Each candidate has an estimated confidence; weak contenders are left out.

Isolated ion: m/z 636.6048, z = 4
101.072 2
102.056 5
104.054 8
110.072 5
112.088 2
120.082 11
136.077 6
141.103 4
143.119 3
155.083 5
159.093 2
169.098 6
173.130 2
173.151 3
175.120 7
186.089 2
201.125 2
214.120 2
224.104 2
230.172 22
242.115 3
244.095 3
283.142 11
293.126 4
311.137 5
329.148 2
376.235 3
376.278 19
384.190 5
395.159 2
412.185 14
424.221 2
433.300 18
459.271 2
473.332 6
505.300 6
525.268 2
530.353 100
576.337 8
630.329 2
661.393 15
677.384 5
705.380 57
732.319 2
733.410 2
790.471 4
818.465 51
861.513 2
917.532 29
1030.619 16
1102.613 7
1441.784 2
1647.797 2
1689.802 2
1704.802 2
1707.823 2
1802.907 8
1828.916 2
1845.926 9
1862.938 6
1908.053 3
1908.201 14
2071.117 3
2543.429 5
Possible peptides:
1) [TMT6plex]-AGFAELVLPANEPGSSIMPGK[TMT6plex] - 99%
Modified residues: a TMT 6/10/11-plex tag on the N-terminus and a TMT 6/10/11-plex tag on K21; Chemical formula: C109[13C]8H189N25[15N]2O33S; Calculated mass: 2542.3871 Da; Matched intensity: 78%; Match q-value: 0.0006; Protein match: Fumarate hydratase class II (fumC, Q0K515); Taxon: Cupriavidus necator
Peak annotations: 102.056 -> imm. E; 104.054 -> imm. M; 120.082 -> imm. F; 141.103 -> PA-CO internal; 155.083 -> PG internal; 169.098 -> PA internal; 173.130 -> SI-CO internal; 186.089 -> AN internal; 201.125 -> SI internal; 224.104 -> PGS-H2O internal; 230.172 -> intact tag; 242.115 -> PGS internal; 244.095 -> NE internal; 283.142 -> PAN internal; 329.148 -> PGSS internal; 376.278 -> y1; 412.185 -> PANE internal; 433.300 -> y2; 505.300 -> b3; 530.353 -> y3; 576.337 -> b4; 661.393 -> y4; 677.384 -> a5; 705.380 -> b5; 790.471 -> a6; 818.465 -> b6; 861.513 -> y6; 917.532 -> b7; 1030.619 -> b8; 1102.613 -> y9; 1441.784 -> b12

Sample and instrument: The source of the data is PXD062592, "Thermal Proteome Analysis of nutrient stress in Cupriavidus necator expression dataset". The sample material stems from Cupriavidus necator H16. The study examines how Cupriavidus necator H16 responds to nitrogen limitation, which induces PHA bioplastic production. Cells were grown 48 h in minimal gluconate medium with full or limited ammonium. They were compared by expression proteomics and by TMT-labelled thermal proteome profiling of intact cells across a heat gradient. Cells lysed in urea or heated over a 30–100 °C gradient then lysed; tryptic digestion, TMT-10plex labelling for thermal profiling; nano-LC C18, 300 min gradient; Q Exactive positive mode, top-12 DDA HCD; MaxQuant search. Sample details: strain: H16; material: cells. The protease used was trypsin. Source instrument: Q Exactive. Note that fragments of known charge are reported as if singly charged.